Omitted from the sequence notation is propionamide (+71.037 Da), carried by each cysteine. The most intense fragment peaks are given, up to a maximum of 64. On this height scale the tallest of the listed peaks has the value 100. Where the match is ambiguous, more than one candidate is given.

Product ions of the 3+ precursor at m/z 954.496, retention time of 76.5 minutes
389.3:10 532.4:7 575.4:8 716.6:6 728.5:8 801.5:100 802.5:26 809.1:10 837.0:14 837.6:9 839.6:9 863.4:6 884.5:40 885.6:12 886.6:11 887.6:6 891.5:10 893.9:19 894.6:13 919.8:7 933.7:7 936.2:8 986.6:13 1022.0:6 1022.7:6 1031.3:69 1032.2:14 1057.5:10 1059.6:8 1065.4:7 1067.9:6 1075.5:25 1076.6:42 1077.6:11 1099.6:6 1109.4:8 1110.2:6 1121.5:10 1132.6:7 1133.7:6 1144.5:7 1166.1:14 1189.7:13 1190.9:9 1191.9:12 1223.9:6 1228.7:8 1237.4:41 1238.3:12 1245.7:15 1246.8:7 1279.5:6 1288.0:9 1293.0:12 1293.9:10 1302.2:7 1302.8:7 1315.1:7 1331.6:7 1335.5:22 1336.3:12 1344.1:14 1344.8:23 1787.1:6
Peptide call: ISESDPVYAIGIVSQLLQM[Oxidation]PEWTLR
Reliability: 99%
Other possibilities: none in contention
Formula: C129H205N31O40S
Intensity explained: 70%
Bond coverage: 17 of 24
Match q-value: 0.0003
Assigned peaks: {"y6": 801.5, "b19(2+)": 1031.3, "y8": 1076.6, "b22(2+)": 1237.4, "b17-18(2+)": 884.5, "y6 13C": 802.5, "b10": 1075.5, "b13": 1344.8, "b24-18(2+)": 1335.5, "b17(2+) or y15(2+)": 893.9, "b12": 1245.7, "y20(2+)": 1166.1, "b16(2+)": 837.0, "b24(2+)": 1344.1, "y9": 1189.7, "y8 13C": 1077.6, "y3": 389.3, "b10-18": 1057.5, "y13(2+)": 809.1, "b8": 891.5, "b23(2+)": 1288.0, "y9 13C": 1190.9, "b7": 728.5, "y4": 575.4, "b5": 532.4, "y23(2+)": 1331.6, "b12 13C": 1246.8, "y10": 1302.8, "b11": 1132.6, "b14(2+)": 716.6, "y15": 1787.1, "y18(2+)": 1067.9, "a8": 863.4}

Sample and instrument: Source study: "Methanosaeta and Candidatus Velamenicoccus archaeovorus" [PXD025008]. Experimental condition: run type: fraction series; organism: Methanosaeta and Candidatus Velamenicoccus archaeovorus (enrichment culture); material: cells; medium: methanogenic medium with limonene as carbon source; extract: 10 000 S pellet (10kS cells); fraction: gel slice 10. Digestion: trypsin. The measurements used LTQ Orbitrap Velos as the mass spectrometer and CID for fragmentation. Low-resolution MS/MS; allow 0.5 m/z on fragment masses.